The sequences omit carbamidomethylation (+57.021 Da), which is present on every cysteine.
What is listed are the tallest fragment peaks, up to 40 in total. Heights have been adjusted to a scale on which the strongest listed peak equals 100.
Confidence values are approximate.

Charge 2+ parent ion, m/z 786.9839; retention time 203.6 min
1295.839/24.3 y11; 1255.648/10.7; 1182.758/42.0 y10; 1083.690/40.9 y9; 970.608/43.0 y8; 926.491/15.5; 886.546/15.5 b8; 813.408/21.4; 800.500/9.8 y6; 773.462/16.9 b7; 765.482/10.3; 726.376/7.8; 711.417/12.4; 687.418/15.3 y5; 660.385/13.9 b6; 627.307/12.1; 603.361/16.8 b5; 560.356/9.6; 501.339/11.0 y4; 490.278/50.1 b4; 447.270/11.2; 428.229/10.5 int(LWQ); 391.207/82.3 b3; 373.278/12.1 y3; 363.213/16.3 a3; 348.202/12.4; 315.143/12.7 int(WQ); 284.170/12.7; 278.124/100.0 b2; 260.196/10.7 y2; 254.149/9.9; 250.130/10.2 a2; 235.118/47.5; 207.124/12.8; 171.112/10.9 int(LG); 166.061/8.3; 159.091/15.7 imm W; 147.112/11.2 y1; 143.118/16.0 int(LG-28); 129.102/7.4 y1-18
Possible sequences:
1. [+43.0058]-PHLVLGLLWQIIK [confident, 99%]
Elemental formula: C77H125N19O16
Monoisotopic mass: 1571.9552 Da
Precursor error: -1.2 ppm
Share of listed intensity explained: 74%
Precursor neutral mass: 1571.953 Da
Residues whose order the peaks leave open: P1-H2

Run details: The sample was obtained from Homo sapiens. Sample conditions: run type: fraction series; strain: HEK293; material: cells; dose: 1 mg peptide; fraction: 06. Enzymatic digestion was performed using trypsin. Fragmented using HCD.